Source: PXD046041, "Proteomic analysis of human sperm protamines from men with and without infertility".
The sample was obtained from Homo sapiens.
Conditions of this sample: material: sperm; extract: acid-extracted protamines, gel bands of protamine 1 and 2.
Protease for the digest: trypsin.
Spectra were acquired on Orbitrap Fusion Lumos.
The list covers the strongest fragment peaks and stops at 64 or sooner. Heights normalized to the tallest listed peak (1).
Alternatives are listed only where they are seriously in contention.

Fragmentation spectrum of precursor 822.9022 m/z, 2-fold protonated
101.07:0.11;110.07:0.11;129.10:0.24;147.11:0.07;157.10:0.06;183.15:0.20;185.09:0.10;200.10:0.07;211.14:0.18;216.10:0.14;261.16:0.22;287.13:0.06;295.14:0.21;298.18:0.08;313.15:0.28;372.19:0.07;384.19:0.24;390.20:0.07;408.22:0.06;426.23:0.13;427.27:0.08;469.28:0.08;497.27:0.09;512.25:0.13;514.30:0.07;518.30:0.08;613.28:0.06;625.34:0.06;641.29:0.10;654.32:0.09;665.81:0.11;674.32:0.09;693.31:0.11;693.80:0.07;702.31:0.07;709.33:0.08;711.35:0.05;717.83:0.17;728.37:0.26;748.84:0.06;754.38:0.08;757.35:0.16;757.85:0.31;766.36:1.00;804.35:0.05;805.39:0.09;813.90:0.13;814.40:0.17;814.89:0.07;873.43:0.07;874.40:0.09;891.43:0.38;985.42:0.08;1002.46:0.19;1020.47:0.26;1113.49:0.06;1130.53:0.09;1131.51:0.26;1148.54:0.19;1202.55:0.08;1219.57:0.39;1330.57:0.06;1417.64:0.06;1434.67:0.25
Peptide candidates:
1) IPSQAQEYGH[+15.9949]KENK | likely, 75%
Neutral mass: 1643.790 Da
Fragment matches:
Q immonium 101.07
H immonium 110.07
y(1)-18 129.10
y(1) 147.11
int. PS-28 157.10
a(2) 183.15
int. PS 185.09
int. QA 200.10
b(2) 211.14
int. SQ 216.10
y(2) 261.16
int. SQA 287.13
int. PSQ-18 295.14
b(3) 298.18
int. PSQ 313.15
y(3)-18 372.19
int. PSQA 384.19
y(3) 390.20
b(4)-18 408.22
b(4) 426.23
a(5) 469.28
b(5) 497.27
int. PSQAQ 512.25
y(4) 518.30
int. PSQAQE 641.29
y(5)-17 654.32
y(11)-17^2 665.81
y(11)^2 674.32
y(6)-17 711.35
y(12)^2 717.83
y(6) 728.37
b(7) 754.38
y(13)-18^2 757.35
y(13)-17^2 757.85
y(13)^2 766.36
p-18^2 813.90
p-17^2 814.40
y(7)-18 873.43
y(7) 891.43
y(8)-18 1002.46
y(8) 1020.47
y(9)-18 1130.53
y(9)-17 1131.51
y(9) 1148.54
y(10)-17 1202.55
y(10) 1219.57
y(12)-17 1417.64
y(12) 1434.67